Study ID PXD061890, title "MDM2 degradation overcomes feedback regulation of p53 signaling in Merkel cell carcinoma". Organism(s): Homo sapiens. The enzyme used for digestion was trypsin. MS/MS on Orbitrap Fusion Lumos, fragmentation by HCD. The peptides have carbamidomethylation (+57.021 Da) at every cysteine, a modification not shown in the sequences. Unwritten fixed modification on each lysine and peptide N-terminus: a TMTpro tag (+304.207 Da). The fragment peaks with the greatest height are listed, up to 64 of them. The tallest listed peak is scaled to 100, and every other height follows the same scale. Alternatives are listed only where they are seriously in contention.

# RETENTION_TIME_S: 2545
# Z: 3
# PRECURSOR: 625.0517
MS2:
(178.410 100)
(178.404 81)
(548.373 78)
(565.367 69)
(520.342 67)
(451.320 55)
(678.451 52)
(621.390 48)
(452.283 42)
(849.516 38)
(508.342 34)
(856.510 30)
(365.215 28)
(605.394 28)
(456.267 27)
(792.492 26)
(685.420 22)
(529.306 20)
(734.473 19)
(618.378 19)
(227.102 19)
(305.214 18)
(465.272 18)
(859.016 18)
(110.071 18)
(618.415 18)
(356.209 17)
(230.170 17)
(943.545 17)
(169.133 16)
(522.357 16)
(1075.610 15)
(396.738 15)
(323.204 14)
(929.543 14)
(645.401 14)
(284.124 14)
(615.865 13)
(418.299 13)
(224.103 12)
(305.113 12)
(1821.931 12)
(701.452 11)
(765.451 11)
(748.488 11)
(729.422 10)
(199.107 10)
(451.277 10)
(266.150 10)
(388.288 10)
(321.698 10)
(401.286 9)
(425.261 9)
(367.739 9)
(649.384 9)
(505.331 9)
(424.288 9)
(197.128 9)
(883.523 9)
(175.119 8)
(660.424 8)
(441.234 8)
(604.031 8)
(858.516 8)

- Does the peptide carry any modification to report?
  None to report.

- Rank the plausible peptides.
  SHLSISPVSLPK
ID confidence: confident
Alternatives: none close

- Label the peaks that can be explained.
  110.071 H immonium
305.214 cleaved tag
321.698 b3++
356.209 b4-H2O++
365.215 b4++
451.320 y1+
456.267 b6-H2O++
465.272 b6++
529.306 b2+
548.373 y2+
729.422 b4+
748.488 y4+
929.543 b6+

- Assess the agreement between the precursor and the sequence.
  We calculate m/z 625.0516, so the error is +0.2 ppm.

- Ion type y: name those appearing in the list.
  y1, y2 and y4.